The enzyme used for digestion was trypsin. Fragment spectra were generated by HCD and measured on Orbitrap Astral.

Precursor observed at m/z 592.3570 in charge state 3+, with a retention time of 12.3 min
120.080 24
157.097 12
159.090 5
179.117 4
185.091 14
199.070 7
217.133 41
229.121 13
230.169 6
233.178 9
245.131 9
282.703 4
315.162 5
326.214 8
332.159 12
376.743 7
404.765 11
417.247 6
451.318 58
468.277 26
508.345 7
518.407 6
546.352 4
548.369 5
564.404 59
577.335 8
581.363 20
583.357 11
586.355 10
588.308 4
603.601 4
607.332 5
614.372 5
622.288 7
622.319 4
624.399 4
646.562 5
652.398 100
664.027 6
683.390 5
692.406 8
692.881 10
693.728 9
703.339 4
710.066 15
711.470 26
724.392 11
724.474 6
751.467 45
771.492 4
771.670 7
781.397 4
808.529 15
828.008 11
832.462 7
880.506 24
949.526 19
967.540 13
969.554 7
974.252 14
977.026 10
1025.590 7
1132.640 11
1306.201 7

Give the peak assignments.
* 451.318 = y1 +K[TMTpro]
* 564.404 = y2 +L
* 282.703 = y2^2
* 711.470 = y3 +F
* 808.529 = y4 +P
* 404.765 = y4^2
* 468.277 = b1 +[TMTpro]-Y
* 581.363 = b2 +L
* 652.398 = b3 +A
* 751.467 = b4 +V
* 880.506 = b5 +E
* 967.540 = b6 +S
* 949.526 = b6-18
* 624.399 = a3
* 586.355 = prec-18^3
* 157.097 = internal-SP-28
* 185.091 = internal-SP
* 332.159 = internal-SPF
* 120.080 = F immonium

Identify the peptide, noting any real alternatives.
[TMTpro]-YLAVESPFLK[TMTpro] - 99%